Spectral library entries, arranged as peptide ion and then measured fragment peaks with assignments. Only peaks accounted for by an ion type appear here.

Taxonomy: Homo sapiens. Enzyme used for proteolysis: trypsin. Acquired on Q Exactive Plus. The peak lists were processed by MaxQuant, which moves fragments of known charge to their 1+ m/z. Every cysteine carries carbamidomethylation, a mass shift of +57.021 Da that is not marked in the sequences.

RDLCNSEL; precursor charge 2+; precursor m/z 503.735
86.097 ... 1.000 imm. L/I
132.102 ... 0.711 y1
728.310 ... 0.679 b6-H2O
102.055 ... 0.604 imm. E
659.289 ... 0.501 b5
746.321 ... 0.443 b6
84.045 ... 0.424 imm. E-H2O
847.367 ... 0.420 a7
545.248 ... 0.404 b4
385.218 ... 0.352 b3
718.326 ... 0.303 a6
875.363 ... 0.299 b7
243.133 ... 0.269 y2-H2O
272.133 ... 0.233 b2
87.055 ... 0.177 imm. N
631.297 ... 0.140 a5
133.043 ... 0.132 imm. C(cam)
517.254 ... 0.130 a4
858.340 ... 0.129 b7-NH3
357.223 ... 0.060 a3
88.039 ... 0.047 imm. D
642.262 ... 0.045 b5-NH3
Posterior probability: 99%